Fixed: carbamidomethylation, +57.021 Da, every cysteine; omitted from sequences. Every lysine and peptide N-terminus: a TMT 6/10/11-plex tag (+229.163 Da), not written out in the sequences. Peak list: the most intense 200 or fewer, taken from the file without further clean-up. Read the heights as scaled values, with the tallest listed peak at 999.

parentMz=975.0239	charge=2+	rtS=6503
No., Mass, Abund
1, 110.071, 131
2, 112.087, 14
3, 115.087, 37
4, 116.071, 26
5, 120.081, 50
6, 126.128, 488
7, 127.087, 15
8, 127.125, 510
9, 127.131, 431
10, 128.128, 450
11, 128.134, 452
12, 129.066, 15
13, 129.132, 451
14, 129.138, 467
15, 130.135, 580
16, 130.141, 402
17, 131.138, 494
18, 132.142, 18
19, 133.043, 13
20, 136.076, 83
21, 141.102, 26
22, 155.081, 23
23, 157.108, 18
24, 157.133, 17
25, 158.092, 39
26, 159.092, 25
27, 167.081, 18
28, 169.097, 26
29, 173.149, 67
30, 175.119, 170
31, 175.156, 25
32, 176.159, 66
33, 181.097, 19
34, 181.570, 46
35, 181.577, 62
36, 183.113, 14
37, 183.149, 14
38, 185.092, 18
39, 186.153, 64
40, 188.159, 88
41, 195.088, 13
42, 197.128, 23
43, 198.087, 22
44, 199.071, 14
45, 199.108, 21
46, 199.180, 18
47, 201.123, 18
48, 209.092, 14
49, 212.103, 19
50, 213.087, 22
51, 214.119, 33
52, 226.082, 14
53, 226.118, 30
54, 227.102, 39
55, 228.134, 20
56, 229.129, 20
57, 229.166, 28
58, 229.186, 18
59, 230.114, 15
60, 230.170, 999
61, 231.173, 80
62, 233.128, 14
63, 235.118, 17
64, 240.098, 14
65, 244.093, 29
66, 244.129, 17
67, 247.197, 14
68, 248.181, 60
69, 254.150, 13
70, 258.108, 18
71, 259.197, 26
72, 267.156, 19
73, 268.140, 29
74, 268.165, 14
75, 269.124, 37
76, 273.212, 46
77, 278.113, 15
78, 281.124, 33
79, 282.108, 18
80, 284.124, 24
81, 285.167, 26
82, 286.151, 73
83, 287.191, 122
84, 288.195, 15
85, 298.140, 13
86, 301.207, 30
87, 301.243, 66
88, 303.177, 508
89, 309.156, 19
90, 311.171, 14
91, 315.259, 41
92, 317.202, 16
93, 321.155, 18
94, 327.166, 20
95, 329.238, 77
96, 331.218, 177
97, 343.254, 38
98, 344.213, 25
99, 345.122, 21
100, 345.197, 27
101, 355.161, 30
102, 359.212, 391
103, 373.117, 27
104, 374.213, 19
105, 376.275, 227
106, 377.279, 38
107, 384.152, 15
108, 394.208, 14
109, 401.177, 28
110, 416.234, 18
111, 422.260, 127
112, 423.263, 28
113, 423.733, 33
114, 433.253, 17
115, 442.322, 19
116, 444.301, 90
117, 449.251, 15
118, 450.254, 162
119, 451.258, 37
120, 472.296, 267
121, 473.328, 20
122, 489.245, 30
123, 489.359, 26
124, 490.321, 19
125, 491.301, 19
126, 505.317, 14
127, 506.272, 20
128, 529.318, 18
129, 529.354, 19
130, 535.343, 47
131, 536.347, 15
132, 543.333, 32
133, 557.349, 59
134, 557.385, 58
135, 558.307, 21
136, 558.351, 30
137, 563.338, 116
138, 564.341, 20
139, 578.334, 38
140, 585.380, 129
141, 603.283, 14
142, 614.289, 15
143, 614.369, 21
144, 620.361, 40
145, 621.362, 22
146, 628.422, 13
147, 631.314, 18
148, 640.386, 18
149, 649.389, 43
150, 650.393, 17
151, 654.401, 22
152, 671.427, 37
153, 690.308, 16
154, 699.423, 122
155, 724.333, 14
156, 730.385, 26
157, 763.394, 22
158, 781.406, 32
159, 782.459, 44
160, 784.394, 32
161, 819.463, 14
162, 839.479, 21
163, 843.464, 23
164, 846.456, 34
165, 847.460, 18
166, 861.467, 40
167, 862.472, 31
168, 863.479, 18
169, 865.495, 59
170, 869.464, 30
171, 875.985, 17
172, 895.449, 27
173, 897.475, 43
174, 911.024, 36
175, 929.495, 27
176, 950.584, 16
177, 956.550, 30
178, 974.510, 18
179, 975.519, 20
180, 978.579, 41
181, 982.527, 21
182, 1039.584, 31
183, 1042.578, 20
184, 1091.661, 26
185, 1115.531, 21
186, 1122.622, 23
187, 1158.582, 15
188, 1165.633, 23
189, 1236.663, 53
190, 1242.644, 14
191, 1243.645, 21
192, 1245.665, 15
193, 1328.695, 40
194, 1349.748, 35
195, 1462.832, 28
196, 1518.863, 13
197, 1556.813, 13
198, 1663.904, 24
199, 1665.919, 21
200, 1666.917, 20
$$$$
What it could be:
* ELINM[Oxidation]M[Oxidation]LLVNVDQR | 0.99
Error: +0.4 ppm
Intensity explained: 63%
Protein: Serine/threonine-protein kinase DCLK1 (Dclk1, Q9JLM8)
Position in protein: 638-651
Taxon: Mus musculus
Order not fixed by the main ion series: N10-D12
Ions assigned:
175.119 → y1
303.177 → y2
631.314 → y5
730.385 → y6
843.464 → y7
956.550 → y8
359.212 → b1
472.296 → b2
585.380 → b3
699.423 → b4
846.456 → b5
157.108 → y1-H2O
158.092 → y1-NH3
285.167 → y2-H2O
286.151 → y2-NH3
401.177 → y3-NH3
614.289 → y5-NH3
1039.584 → y9-CH4SO
782.459 → b5-CH4SO
929.495 → b6-CH4SO
1042.578 → b7-CH4SO
331.218 → a1
444.301 → a2
557.385 → a3
671.427 → a4
374.213 → int M[Oxidation]LL
112.087 → immonium R-NH3
230.170 → intact tag
126.128 → reporter ion
127.125 → reporter ion
127.131 → reporter ion
128.128 → reporter ion
128.134 → reporter ion
129.132 → reporter ion
129.138 → reporter ion
130.135 → reporter ion
130.141 → reporter ion
131.138 → reporter ion
132.142 → reporter ion 13C
231.173 → intact tag 13C
847.460 → b5 13C

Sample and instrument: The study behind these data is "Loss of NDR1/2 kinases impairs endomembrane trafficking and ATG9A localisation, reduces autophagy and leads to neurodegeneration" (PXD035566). The sample was prepared from Mus musculus. The protease here was trypsin. Tandem mass spectra were obtained on Orbitrap Eclipse by means of HCD fragmentation.